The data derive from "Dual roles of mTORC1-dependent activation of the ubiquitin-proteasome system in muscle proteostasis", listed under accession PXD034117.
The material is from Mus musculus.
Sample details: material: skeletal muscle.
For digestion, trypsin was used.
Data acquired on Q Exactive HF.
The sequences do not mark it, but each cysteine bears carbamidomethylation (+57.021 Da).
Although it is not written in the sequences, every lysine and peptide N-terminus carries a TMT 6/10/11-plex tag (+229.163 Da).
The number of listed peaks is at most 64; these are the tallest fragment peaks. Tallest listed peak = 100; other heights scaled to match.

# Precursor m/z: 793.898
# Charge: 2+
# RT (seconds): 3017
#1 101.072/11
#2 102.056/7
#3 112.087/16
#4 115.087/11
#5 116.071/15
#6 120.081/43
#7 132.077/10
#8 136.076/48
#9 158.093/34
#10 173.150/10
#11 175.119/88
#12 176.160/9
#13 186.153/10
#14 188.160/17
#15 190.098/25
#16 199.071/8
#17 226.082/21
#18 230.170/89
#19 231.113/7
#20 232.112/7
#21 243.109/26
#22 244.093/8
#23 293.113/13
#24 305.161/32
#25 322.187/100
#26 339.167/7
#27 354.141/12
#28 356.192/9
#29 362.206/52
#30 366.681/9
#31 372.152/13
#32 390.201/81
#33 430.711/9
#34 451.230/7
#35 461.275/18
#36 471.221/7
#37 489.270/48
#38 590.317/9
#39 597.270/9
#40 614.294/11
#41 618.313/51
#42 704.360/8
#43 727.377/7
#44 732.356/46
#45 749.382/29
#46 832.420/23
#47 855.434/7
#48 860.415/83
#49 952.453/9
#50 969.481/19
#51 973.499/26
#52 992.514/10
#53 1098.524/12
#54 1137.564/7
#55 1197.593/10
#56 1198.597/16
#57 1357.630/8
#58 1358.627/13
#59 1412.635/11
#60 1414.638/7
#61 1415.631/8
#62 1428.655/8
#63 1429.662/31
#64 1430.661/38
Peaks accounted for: y_1 +R at 175.119, y_2 +F at 322.187, y_3 +E at 451.230, y_4 +Y at 614.294, y_5 +I at 727.377, y_6 +Q at 855.434, y_7 +N at 969.481, y_8 +E at 1098.524, y_9 +V at 1197.593, b_1 +C at 390.201, b_2 +V at 489.270, b_3 +E at 618.313, b_4 +N at 732.356, b_5 +Q at 860.415, b_6 +I at 973.499, y_1-NH3 at 158.093, y_2-NH3 at 305.161, y_4-NH3 at 597.270, y_7-NH3 at 952.453, a_1 at 362.206, a_2 at 461.275, a_3 at 590.317, a_4 at 704.360, a_5 at 832.420, internal-EN-H2O at 226.082, internal-NQ at 243.109, internal-EN at 244.093, internal-YE at 293.113, internal-ENQ-H2O at 354.141, internal-NQI at 356.192, internal-ENQ at 372.152, internal-VENQ at 471.221, Q immonium at 101.072, E immonium at 102.056, R-NH3 immonium at 112.087, F immonium at 120.081, Y immonium at 136.076, tag ion at 230.170
Top candidate: CVENQIYEFR - firm, 99%
Calculated mass: 1585.7762 Da
Intensity explained: 77%
Backbone bonds with an ion: 9 of 9
Protein's organism: Mus musculus
Residues the ladder does not order: none